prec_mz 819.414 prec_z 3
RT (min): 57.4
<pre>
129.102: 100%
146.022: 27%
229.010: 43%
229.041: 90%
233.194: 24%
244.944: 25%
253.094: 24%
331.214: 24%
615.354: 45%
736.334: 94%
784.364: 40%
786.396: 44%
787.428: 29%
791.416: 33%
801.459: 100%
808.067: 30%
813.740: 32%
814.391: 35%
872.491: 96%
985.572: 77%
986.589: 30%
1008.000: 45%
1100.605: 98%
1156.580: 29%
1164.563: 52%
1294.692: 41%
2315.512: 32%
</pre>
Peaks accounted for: 615.354 y5, 801.459 y7, 872.491 y8, 985.572 y9, 1100.605 y10, 1294.692 y12, 786.396 y14²⁺, 1008.000 y18²⁺, 1164.563 y21²⁺, 736.334 b13²⁺, 784.364 b14-NH3²⁺, 813.740 precursor-NH3³⁺, 253.094 int HD
Peptide: KNQALNTDNYGHDLASVQALQR [very likely]
Modified residues: none | Monoisotopic mass: 2455.2204 Da | Intensity explained: 59% | Cleavages seen: 9 of 21 | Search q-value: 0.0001 | Protein's organism: Homo sapiens | Order not fixed by the main ion series: N2-A4, L5-D8, N9-Y10, G11-H12, S16-V17, Q18-R22

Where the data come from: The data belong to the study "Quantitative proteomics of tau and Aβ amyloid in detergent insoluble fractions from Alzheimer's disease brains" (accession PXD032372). The sample was prepared from Homo sapiens. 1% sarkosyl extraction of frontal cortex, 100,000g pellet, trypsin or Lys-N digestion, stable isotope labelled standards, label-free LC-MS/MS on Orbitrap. Conditions of this sample: material: frontal cortex; clinical group: Alzheimer's disease. Cleaved with Lys-N. The measurements used Orbitrap Eclipse as the mass spectrometer and HCD for fragmentation.